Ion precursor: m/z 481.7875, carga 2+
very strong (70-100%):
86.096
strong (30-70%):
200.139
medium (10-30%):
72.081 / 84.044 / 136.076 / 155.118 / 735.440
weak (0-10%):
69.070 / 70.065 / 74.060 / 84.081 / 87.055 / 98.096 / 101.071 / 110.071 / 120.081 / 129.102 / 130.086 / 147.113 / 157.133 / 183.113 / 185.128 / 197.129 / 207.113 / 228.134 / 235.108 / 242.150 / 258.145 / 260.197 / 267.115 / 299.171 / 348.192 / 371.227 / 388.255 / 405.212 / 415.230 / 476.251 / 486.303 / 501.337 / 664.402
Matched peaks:
147.113  y1 +K
260.197  y2 +I
388.255  y3 +Q
501.337  y4 +L
664.402  y5 +Y
735.440  y6 +A
228.134  b2 +[Carbamidomethyl]-GL
299.171  b3 +A
129.102  y1-18
130.086  y1-17
371.227  y3-17
87.055  a1
200.139  a2
157.133  LA-28 internal
185.128  LA internal
207.113  AY-28 internal
235.108  AY internal
242.150  LQ internal
348.192  LAY internal
405.212  YLQ internal
476.251  AYLQ internal
84.044  Q-17 immonium
84.081  K-17 immonium
86.096  L/I immonium
101.071  Q immonium
136.076  Y immonium
Interpretation: [Carbamidomethyl]-GLAYLQIK (0.70)

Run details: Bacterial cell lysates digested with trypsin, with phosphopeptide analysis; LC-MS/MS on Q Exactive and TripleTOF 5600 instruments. Sample conditions: organism: Helicobacter pylori. Digest: trypsin.